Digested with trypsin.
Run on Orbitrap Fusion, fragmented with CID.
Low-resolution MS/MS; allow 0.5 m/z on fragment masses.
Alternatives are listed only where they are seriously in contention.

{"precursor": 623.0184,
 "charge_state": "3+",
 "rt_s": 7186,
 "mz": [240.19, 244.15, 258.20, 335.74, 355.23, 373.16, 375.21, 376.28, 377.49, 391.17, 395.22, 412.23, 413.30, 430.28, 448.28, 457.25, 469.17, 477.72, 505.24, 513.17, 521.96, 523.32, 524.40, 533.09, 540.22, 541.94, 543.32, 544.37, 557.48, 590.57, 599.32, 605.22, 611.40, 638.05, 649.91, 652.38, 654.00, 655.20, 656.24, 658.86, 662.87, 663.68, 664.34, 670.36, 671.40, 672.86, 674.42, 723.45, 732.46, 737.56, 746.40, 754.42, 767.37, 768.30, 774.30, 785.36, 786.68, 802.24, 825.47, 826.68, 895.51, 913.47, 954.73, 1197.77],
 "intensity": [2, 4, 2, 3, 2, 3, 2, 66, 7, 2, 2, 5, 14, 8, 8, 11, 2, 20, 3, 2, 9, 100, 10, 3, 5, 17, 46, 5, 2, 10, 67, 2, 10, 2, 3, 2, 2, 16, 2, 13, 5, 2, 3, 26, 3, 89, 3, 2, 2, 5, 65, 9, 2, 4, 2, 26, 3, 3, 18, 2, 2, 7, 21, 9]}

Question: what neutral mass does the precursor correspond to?
Applying (m/z − 1.00728) × 3 yields 1866.033 Da.

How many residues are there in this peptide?
Length: 12 residues.

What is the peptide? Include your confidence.
- (tmt)-TVLPNAEQDFFK(tmt) - high, 99%

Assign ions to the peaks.
376.28 y1
523.32 y2
670.36 y3
335.74 y3 2+
785.36 y4
913.47 y5
457.25 y5 2+
521.96 y6 2+
557.48 y7 2+
662.87 y9 2+
430.28 b2
543.32 b3
754.42 b5
825.47 b6
413.30 b6 2+
477.72 b7 2+
541.94 b8 2+
1197.77 b9
599.32 b9 2+
672.86 b10 2+
746.40 b11 2+
505.24 y2-H2O
652.38 y3-H2O
767.37 y4-H2O
412.23 b2-H2O
590.57 b9-H2O 2+
524.40 y2 isotope
544.37 b3 isotope
671.40 y3 isotope

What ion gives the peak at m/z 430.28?
m/z 430.28 = b2; the first 2 residues (TV), charge 1+.

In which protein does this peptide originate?
Nicotinate phosphoribosyltransferase (PAPYR_260, A0ABQ8UV92), residues 82 to 93.